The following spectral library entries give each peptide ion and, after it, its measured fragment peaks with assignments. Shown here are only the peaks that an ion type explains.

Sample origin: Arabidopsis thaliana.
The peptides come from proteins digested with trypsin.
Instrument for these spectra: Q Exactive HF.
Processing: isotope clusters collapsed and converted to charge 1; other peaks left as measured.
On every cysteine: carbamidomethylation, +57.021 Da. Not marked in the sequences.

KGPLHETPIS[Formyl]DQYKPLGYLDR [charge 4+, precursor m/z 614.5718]
m/z 171.1124 intensidad 8 internal-LG
m/z 175.1190 intensidad 15 y(1)
m/z 183.1491 intensidad 15 internal-PL-CO
m/z 211.1441 intensidad 9 internal-PL
m/z 258.1581 intensidad 6 b(5)-H2O++
m/z 267.1636 intensidad 7 b(5)++
m/z 533.3212 intensidad 9 b(5)
m/z 564.9596 intensidad 14 y(14)+++
m/z 623.3128 intensidad 21 y(5)
m/z 662.3621 intensidad 18 b(6)
m/z 736.4039 intensidad 7 y(6)
m/z 746.3841 intensidad 12 b(7)-NH3
m/z 763.4098 intensidad 31 b(7)
m/z 816.4366 intensidad 17 y(7)-NH3
m/z 833.4515 intensidad 100 y(7)
m/z 961.5552 intensidad 7 y(8)
m/z 1203.5940 intensidad 11 b(11)
m/z 1228.1300 intensidad 13 precursor++
m/z 1331.6542 intensidad 16 b(12)
m/z 1367.6749 intensidad 7 y(11)
m/z 1464.7119 intensidad 13 y(12)-H2O
m/z 1482.7253 intensidad 32 y(12)
m/z 1494.7106 intensidad 10 b(13)
m/z 1595.8021 intensidad 18 y(13)
m/z 1692.8593 intensidad 66 y(14)
m/z 1793.9028 intensidad 17 y(15)
m/z 2327.1545 intensidad 18 y(20)
Reliability: 0.85